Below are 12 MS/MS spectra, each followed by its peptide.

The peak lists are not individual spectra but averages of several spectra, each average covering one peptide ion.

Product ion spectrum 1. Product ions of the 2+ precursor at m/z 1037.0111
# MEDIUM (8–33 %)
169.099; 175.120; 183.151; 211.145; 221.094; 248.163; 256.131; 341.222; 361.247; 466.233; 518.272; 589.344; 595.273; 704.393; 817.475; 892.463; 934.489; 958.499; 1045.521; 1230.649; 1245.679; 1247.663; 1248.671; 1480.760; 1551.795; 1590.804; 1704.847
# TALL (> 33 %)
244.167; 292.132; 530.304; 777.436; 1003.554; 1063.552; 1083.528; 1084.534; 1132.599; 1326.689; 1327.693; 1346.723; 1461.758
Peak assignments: 777.436 y6, 892.463 y7 +D, 1480.760 y13, 1551.795 y14 +A, 221.094 b2 +GY, 292.132 b3 +A
Top candidate: GYAVMAN[+0.9840]GGFLVDPWFISK
Certainty: fairly confident, 90%
Other possibilities: -
Explained intensity: 20%
Protein's organism: Escherichia coli

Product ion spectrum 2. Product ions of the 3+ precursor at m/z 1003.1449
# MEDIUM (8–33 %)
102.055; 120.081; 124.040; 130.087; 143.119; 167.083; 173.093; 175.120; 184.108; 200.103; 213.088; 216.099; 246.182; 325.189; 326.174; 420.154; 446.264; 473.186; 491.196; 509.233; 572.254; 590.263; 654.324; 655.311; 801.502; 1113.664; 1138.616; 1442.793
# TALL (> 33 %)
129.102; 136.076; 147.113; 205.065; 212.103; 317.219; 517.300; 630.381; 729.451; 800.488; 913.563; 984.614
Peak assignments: 147.113 y1 +K, 246.182 y2 +V, 317.219 y3 +A, 446.264 y4 +E, 517.300 y5 +A, 630.381 y6 +I, 729.451 y7 +V, 800.488 y8 +A, 913.563 y9 +L, 984.614 y10 +A, 1113.664 y11 +E, 205.065 b2 +GM[+15.9949], 420.154 b4 +NT, 491.196 b5 +A, 590.263 b6 +V, 129.102 y1-H2O, 130.087 y1-NH3, 473.186 b5-H2O, 572.254 b6-H2O, 173.093 internal-TA, 213.088 internal-PN[+0.9840], 216.099 internal-NT, 326.174 internal-PN[+0.9840]L, 102.055 immonium E, 136.076 immonium Y, 801.502 y8 M+1
Top candidate: GM[+15.9949]NTAVGDEGGYAPN[+0.9840]LGSN[+0.9840]AEALAVIAEAVK
Certainty: confident, 99%
Other possibilities: -
Explained intensity: 69%
Protein's organism: Escherichia coli

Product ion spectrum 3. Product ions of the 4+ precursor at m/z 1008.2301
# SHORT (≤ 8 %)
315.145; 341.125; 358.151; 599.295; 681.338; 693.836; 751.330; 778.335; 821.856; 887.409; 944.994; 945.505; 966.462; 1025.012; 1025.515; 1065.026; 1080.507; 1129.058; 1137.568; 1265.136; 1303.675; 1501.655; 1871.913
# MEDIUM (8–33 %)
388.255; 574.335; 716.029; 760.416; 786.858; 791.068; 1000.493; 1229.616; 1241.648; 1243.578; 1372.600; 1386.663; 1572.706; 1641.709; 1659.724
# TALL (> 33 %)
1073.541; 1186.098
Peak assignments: 388.255 y3 +LQK, 574.335 y4 +W, 760.416 y5 +W, 1303.675 y10, 944.994 y15++, 1025.012 y16++ +C[+57.0215], 1073.541 y17++ +P, 716.029 y17+++, 1137.568 y18++ +Q, 1186.098 y19++ +P, 791.068 y19+++, 1229.616 y20++ +S, 1265.136 y21++ +A, 358.151 b3 +GNW, 599.295 b5 +QL, 966.462 b8 +VMH, 1080.507 b9 +N, 1243.578 b10 +Y, 1372.600 b11 +E, 1501.655 b12 +E, 751.330 b12++, 1572.706 b13 +A, 786.858 b13++, 1659.724 b14 +S, 1065.026 y17-NH3++, 1129.058 y18-NH3++, 341.125 b3-NH3, 681.338 b6-NH3, 778.335 b13-NH3++, 1641.709 b14-H2O, 821.856 b14-NH3++, 315.145 internal-WQ, 945.505 y15++ M+1, 1025.515 y16++ M+1
Top candidate: GNWQLVMHNYEEASPQPC[+57.0215]AMNLRPFEAVWWLQK
Certainty: confident, 99%
Other possibilities: -
Explained intensity: 88%
Protein's organism: Escherichia coli

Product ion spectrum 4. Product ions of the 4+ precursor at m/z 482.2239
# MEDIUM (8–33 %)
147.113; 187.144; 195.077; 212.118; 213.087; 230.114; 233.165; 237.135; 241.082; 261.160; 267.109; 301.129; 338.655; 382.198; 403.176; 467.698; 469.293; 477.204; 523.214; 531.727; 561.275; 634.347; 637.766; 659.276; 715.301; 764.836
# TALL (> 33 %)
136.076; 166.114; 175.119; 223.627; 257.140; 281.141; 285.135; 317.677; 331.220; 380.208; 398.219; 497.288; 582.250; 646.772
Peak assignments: 175.119 y1 +R, 331.220 y2 +R, 166.114 y2++, 223.627 y3++ +D, 561.275 y4 +D, 281.141 y4++, 338.655 y5++ +D, 403.176 y6++ +E, 467.698 y7++ +E, 531.727 y8++ +Q, 582.250 y9++ +T, 646.772 y10++ +E, 715.301 y11++ +H, 477.204 y11+++, 764.836 y12++ +V, 285.135 b2 +HF, 398.219 b3 +L, 497.288 b4 +V, 634.347 b5 +H, 317.677 b5++, 212.118 b5+++, 382.198 b6++ +E, 659.276 y5-NH3, 523.214 y8-NH3++, 637.766 y10-H2O++, 380.208 b3-H2O, 257.140 a2, 469.293 a4, 230.114 internal-TQ, 233.165 internal-FL-CO, 237.135 internal-VH, 261.160 internal-FL, 267.109 internal-HE
Top candidate: HFLVHETQEEDDDRR
Certainty: confident, 99%
Other possibilities: -
Explained intensity: 89%
Protein's organism: Escherichia coli

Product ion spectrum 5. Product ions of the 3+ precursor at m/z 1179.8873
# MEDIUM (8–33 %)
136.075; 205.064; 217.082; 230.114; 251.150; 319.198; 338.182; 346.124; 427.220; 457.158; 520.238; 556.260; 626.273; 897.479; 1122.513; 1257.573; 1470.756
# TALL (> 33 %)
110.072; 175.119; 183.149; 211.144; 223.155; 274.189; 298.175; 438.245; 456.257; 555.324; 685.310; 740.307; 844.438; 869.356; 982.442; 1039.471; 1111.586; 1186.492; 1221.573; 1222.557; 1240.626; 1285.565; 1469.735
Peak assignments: 319.198 y3 +TAK, 456.257 y4 +H, 555.324 y5 +V, 897.479 y8 +ENV, 1111.586 y10 +DV, 1240.626 y11 +E, 1469.735 y13 +TQ, 251.150 b2 +HI, 338.182 b3 +S, 626.273 b5 +C[+57.0215]Q, 740.307 b6 +N, 869.356 b7 +E, 982.442 b8 +I, 1039.471 b9 +G, 520.238 b9++, 1186.492 b10 +M[+15.9949], 1285.565 b11 +V, 438.245 y4-H2O, 1122.513 b10-CH4SO, 1221.573 b11-CH4SO, 223.155 a2, 1257.573 a11, 183.149 internal-PI-CO, 205.064 internal-GM[+15.9949], 211.144 internal-PI, 217.082 internal-SE, 230.114 internal-TQ, 298.175 internal-PIS, 346.124 internal-SEE, 427.220 internal-PISE, 556.260 internal-PISEE, 685.310 internal-PISEEE, 110.072 immonium H, 1222.557 b11-CH4SO M+1, 1470.756 y13 M+1
Top candidate: HISC[+57.0215]QNEIGM[+15.9949]VPISEEEVTQEDVENVVHTAK
Certainty: confident, 99%
Other possibilities: -
Explained intensity: 90%
Protein's organism: Escherichia coli

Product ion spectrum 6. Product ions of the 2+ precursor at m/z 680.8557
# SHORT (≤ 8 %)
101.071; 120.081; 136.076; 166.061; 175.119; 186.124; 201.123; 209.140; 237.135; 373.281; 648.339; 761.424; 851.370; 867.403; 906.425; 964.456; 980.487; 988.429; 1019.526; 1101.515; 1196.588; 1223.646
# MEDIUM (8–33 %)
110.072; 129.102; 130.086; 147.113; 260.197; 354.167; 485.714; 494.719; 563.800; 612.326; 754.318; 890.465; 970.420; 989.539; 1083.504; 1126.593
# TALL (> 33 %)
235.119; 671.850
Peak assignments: 147.113 y1 +K, 260.197 y2 +L, 373.281 y3 +L, 648.339 y5 +C[+57.0215]D, 761.424 y6 +L, 890.465 y7 +E, 989.539 y8 +V, 1126.593 y9 +H, 563.800 y9++, 1223.646 y10 +P, 612.326 y10++, 235.119 b2 +HP, 988.429 b8, 494.719 b8++, 1101.515 b9 +L, 129.102 y1-H2O, 130.086 y1-NH3, 354.167 b3-H2O, 970.420 b8-H2O, 485.714 b8-H2O++, 1083.504 b9-H2O, 1196.588 b10-H2O, 671.850 precursor-H2O++, 209.140 internal-HV-CO, 237.135 internal-HV, 110.072 immonium H
Top candidate: HPHVELC[+57.0215]DLLK
Certainty: confident, 99%
Other possibilities: -
Explained intensity: 87%
Protein's organism: Escherichia coli

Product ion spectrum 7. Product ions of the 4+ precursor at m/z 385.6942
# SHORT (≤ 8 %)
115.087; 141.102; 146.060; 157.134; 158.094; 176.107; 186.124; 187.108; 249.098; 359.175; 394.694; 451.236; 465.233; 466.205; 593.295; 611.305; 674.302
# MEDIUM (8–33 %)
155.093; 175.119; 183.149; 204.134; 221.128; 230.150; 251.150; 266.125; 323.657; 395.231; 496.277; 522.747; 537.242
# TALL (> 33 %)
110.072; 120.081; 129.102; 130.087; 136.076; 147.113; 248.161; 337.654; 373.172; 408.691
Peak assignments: 147.113 y1 +K, 248.161 y2 +T, 395.231 y3 +F, 496.277 y4 +T, 611.305 y5 +D, 266.125 b2 +HQ, 466.205 b4 +AE, 537.242 b5 +A, 674.302 b6 +H, 337.654 b6++, 373.172 b7++ +A, 408.691 b8++ +A, 465.233 b9++ +I, 522.747 b10++ +D, 129.102 y1-H2O, 130.087 y1-NH3, 230.150 y2-H2O, 593.295 y5-H2O, 249.098 b2-NH3, 110.072 immonium H, 120.081 immonium F
Top candidate: HQAEAHAAIDTFTK
Certainty: confident, 99%
Other possibilities: -
Explained intensity: 76%
Protein's organism: Escherichia coli

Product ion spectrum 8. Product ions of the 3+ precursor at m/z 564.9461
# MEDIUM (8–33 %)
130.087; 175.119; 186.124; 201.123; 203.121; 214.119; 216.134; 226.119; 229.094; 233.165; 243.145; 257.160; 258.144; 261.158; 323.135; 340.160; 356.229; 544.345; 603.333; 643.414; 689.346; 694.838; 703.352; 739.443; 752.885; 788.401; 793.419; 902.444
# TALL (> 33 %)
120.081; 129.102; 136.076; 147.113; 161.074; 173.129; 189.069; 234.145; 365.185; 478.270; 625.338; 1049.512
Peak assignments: 147.113 y1 +K, 234.145 y2 +S, 365.185 y3 +M, 478.270 y4 +I, 625.338 y5 +F, 788.401 y6 +Y, 902.444 y7 +N, 1049.512 y8 +F, 703.352 y11++ +NNK, 752.885 y12++ +V, 189.069 b2 +GM, 129.102 y1-H2O, 130.087 y1-NH3, 216.134 y2-H2O, 694.838 y11-NH3++, 161.074 a2, 186.124 internal-VN-CO, 214.119 internal-VN, 229.094 internal-NN, 233.165 internal-FI-CO, 243.145 internal-NK, 261.158 internal-FI, 120.081 immonium F, 136.076 immonium Y
Top candidate: GMVNNKFNYFIMSK
Certainty: confident, 99%
Other possibilities: -
Explained intensity: 71%
Protein's organism: Escherichia coli

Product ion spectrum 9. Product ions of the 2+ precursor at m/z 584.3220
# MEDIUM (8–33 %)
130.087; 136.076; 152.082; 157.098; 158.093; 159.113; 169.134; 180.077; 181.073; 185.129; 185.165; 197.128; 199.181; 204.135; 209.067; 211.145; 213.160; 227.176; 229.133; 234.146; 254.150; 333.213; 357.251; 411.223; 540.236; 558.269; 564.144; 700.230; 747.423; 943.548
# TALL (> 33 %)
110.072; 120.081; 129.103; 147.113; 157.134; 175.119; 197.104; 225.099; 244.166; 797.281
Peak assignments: 147.113 y1 +K, 333.213 y3 +SV, 747.423 y7, 943.548 y9 +PV, 225.099 b2 +HS, 129.103 y1-H2O, 130.087 y1-NH3, 197.104 a2, 411.223 internal-PVVD, 110.072 immonium H
Top candidate: HSPVVDSISVK
Certainty: fairly confident, 90%
Other possibilities: -
Explained intensity: 37%
Protein's organism: Escherichia coli

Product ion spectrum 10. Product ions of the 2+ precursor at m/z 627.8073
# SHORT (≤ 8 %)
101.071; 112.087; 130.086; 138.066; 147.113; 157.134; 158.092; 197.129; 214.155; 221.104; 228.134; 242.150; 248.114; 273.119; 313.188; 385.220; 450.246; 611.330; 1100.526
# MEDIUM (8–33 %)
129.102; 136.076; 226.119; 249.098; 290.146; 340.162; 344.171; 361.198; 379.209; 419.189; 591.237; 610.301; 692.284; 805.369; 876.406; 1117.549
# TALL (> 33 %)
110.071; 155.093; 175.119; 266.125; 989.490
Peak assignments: 175.119 y1 +R, 290.146 y2 +D, 419.189 y3 +E, 591.237 y5 +GD, 692.284 y6 +T, 805.369 y7 +L, 876.406 y8 +A, 989.490 y9 +L, 1117.549 y10 +Q, 266.125 b2 +HQ, 379.209 b3 +L, 450.246 b4 +A, 158.092 y1-NH3, 273.119 y2-NH3, 1100.526 y10-NH3, 248.114 b2-H2O, 249.098 b2-NH3, 214.155 internal-QL-CO, 242.150 internal-QL, 313.188 internal-QLA, 101.071 immonium Q, 110.071 immonium H, 112.087 immonium R-NH3
Top candidate: HQLALTGDEDR
Certainty: confident, 99%
Other possibilities: -
Explained intensity: 72%
Protein's organism: Escherichia coli

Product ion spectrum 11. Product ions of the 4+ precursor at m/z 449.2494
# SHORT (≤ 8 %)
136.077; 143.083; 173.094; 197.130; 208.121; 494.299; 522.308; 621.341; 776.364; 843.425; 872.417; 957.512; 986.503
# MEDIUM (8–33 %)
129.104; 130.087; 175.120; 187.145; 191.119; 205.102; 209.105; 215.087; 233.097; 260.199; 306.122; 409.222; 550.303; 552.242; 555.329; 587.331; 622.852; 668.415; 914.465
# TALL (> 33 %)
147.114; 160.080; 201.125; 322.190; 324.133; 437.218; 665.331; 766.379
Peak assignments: 147.114 y1 +K, 260.199 y2 +I, 187.145 y3++ +L, 494.299 y8++, 587.331 y10++ +AD, 622.852 y11++ +A, 209.105 b2 +HA, 324.133 b3 +D, 437.218 b4 +L, 550.303 b5 +L, 621.341 b6 +A, 129.104 y1-H2O, 130.087 y1-NH3, 306.122 b3-H2O, 409.222 a4, 522.308 a5
Top candidate: HADLLAADIDRETLIK
Certainty: confident, 99%
Other possibilities: -
Explained intensity: 44%
Protein's organism: Escherichia coli

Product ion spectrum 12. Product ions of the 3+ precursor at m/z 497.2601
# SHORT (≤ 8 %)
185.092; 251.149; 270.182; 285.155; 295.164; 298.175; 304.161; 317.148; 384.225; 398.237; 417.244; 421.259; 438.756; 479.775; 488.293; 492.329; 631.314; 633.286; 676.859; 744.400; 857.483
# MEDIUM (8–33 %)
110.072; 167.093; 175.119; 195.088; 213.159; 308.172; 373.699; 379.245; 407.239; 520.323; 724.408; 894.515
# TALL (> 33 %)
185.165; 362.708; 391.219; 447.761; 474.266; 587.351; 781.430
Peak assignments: 175.119 y1 +R, 304.161 y2 +E, 631.314 y6, 744.400 y7 +I, 857.483 y8 +L, 676.859 y13++, 633.286 b6, 317.148 b6++, 110.072 immonium H
Top candidate: HPGGFHLINAAAER
Certainty: fairly confident, 90%
Other possibilities: -
Explained intensity: 11%
Protein's organism: Escherichia coli

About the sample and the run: Organism of origin: Escherichia coli. Precursor fragmentation: HCD.